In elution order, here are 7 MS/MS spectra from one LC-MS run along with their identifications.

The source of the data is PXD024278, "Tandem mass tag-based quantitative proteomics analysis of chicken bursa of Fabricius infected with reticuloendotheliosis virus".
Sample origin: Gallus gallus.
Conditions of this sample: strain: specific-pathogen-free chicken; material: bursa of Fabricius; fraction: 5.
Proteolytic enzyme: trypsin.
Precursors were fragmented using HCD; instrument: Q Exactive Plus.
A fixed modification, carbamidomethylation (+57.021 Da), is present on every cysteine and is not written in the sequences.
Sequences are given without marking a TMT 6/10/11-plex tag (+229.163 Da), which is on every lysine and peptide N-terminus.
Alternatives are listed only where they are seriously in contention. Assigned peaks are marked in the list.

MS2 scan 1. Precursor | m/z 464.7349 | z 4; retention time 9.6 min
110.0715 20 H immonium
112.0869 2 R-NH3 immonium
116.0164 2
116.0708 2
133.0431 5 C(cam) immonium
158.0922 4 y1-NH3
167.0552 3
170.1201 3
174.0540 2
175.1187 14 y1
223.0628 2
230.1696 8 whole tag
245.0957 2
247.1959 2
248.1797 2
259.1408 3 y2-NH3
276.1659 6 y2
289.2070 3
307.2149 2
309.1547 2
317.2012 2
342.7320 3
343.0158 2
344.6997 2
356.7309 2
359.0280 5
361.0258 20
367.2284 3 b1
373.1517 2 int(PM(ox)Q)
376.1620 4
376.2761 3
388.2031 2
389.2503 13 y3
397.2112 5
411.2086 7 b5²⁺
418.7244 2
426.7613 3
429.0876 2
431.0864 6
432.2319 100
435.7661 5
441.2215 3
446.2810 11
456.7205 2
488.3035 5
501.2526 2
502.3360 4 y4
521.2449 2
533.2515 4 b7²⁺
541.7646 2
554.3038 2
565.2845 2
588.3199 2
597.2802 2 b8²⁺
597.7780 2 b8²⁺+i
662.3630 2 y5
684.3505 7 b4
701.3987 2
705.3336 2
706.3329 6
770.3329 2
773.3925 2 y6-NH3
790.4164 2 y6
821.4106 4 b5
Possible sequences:
- HTTDHPM(ox)QCILTR isolated at M+1 (0.90)
- HTTDHP(ox)MQCILTR isolated at M+1 (0.05)

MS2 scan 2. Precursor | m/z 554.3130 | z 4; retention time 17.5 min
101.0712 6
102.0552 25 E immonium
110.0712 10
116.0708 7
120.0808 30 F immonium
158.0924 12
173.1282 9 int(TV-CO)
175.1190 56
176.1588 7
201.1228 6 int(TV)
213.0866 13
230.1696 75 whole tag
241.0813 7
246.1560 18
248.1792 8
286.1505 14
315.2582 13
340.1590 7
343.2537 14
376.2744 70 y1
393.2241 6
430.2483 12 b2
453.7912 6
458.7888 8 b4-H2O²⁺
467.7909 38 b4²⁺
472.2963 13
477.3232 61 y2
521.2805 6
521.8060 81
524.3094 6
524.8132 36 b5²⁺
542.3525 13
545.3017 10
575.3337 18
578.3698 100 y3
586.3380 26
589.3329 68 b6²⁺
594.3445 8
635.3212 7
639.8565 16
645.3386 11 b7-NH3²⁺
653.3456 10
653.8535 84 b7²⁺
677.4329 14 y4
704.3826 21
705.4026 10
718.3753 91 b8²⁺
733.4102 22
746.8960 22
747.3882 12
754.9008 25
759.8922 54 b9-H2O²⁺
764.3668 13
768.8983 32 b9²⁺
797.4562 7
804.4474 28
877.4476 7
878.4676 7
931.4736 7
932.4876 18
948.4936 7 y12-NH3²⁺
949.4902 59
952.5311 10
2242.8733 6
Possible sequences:
- AEFKNEEETVTTK isolated at M+1 (0.99)

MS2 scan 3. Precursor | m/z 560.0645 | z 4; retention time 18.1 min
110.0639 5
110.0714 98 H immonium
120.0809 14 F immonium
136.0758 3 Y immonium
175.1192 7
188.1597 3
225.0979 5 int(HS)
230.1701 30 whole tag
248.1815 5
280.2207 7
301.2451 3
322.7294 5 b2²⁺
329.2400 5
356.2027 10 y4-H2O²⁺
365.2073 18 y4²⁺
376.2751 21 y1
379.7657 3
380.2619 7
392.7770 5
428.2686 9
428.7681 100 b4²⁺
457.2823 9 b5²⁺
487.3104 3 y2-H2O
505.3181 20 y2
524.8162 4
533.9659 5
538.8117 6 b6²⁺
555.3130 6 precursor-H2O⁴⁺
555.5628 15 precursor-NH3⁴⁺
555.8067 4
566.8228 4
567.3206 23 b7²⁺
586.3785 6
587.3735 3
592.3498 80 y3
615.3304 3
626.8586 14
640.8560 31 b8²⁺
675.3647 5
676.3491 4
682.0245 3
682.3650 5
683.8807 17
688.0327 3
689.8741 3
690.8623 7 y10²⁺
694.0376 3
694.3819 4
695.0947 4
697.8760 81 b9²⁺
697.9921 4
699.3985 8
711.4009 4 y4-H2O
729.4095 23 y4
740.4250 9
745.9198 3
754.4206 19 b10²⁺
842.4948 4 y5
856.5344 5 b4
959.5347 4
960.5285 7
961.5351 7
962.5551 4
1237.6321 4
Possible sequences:
- KGPN(deam)GYGFNLHSEK isolated at M+1 (0.90)

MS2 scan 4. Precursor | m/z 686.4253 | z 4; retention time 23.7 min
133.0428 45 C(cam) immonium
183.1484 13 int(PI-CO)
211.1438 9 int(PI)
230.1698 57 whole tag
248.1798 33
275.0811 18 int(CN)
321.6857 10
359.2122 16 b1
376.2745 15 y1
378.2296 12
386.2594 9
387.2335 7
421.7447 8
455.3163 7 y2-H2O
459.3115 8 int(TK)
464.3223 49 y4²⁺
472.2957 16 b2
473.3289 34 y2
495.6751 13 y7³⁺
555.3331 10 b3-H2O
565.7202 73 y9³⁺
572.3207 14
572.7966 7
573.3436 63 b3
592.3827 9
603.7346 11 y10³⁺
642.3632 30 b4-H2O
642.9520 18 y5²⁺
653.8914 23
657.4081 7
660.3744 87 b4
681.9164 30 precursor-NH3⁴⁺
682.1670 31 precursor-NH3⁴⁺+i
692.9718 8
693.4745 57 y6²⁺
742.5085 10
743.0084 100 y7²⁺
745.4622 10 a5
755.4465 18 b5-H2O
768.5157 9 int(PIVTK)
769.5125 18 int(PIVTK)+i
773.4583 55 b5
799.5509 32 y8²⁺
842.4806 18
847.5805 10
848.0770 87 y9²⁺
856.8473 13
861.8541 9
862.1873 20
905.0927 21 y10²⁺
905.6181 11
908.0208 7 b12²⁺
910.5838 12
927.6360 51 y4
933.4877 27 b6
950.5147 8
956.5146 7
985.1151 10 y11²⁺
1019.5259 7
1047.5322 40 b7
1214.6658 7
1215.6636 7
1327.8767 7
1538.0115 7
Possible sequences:
- ELTSICNPIVTKPKPK isolated at M+1 (0.99)
Protein match: Heat shock 70 kDa protein 4 (HSPA4, A0A1D5PPF8)

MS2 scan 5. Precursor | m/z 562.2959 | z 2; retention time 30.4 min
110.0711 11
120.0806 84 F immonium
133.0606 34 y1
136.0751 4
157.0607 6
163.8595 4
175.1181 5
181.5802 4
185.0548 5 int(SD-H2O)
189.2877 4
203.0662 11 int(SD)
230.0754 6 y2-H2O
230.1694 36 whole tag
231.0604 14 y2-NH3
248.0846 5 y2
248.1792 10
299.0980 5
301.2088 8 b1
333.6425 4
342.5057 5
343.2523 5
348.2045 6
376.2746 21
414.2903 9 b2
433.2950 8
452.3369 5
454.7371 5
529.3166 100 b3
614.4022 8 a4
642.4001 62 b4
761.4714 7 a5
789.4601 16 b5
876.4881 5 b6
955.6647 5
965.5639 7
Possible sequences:
- ALDLFSDN (0.99)
Protein match: Protein disulfide-isomerase A6 (PDIA6, A0A8V0XGH4)

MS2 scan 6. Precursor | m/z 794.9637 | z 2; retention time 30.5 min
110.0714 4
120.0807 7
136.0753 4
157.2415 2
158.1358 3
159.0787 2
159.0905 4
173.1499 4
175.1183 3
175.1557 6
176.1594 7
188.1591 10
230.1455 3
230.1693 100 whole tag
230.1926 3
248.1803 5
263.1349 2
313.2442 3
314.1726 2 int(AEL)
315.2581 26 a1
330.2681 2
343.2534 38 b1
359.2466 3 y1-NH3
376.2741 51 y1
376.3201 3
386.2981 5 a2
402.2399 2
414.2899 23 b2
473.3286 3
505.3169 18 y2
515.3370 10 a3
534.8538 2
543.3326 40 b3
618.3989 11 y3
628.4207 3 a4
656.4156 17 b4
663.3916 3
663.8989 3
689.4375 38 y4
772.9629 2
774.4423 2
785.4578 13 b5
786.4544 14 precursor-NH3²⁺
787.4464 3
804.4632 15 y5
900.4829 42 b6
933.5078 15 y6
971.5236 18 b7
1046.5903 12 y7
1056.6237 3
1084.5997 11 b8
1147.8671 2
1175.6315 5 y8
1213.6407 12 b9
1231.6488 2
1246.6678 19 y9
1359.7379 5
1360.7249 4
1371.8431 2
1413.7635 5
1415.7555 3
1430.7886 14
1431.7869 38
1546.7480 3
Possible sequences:
- LAELEDALQ(deam)K (0.99)
Protein match: Type II alpha-keratin IIA (KRT5, Q6PVZ5)

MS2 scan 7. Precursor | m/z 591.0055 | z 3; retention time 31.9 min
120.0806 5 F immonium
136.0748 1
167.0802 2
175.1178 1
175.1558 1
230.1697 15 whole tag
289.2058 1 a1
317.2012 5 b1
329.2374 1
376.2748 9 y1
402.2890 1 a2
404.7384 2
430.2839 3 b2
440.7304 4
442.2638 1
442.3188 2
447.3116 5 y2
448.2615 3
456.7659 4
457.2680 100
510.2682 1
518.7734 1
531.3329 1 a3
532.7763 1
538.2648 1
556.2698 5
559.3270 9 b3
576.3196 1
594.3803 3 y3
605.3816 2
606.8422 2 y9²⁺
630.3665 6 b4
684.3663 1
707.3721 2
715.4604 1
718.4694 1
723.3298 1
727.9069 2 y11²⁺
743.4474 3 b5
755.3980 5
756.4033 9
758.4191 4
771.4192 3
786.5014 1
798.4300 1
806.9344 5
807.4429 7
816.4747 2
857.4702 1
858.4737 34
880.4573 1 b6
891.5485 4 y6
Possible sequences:
- SLEALDPSLFAK, carrying a sodium ion in place of a proton (+21.982 Da) at an undetermined site (0.90)
Protein match: Splicing factor 3a subunit 3 (SF3A3, Q5F387)